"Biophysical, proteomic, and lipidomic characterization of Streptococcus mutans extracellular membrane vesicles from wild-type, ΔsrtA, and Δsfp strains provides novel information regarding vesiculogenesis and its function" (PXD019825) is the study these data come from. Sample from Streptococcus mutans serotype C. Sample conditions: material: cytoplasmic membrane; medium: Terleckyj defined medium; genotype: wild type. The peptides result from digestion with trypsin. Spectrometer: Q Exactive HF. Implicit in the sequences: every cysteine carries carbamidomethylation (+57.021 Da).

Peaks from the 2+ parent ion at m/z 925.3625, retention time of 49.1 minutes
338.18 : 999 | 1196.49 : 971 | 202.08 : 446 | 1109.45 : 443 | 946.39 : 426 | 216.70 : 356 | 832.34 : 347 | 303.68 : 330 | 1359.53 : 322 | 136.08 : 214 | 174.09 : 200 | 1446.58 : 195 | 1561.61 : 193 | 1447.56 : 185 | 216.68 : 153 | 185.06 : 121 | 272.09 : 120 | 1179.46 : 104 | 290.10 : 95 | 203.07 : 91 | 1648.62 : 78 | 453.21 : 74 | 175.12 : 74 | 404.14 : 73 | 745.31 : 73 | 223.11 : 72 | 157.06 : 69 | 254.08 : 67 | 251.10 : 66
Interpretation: NSSDSYSYNSYEDYR [secure, 99%]
Matched intensity: 83%
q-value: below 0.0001
Species: Streptococcus mutans
Order not fixed by the main ion series: N1-S2, Y11-E12
Ions assigned: 136.08 -> immonium Y, 174.09 -> a2, 175.12 -> y1, 185.06 -> b2-NH3, 202.08 -> b2, 203.07 -> internal-SD, 223.11 -> internal-SY-CO, 251.10 -> internal-SY, 272.09 -> b3-NH3, 290.10 -> internal-SSD, 338.18 -> y2, 404.14 -> b4, 453.21 -> y3, 745.31 -> y5, 832.34 -> y6, 946.39 -> y7, 1109.45 -> y8, 1179.46 -> y9-NH3, 1196.49 -> y9, 1359.53 -> y10, 1446.58 -> y11, 1561.61 -> y12, 1648.62 -> y13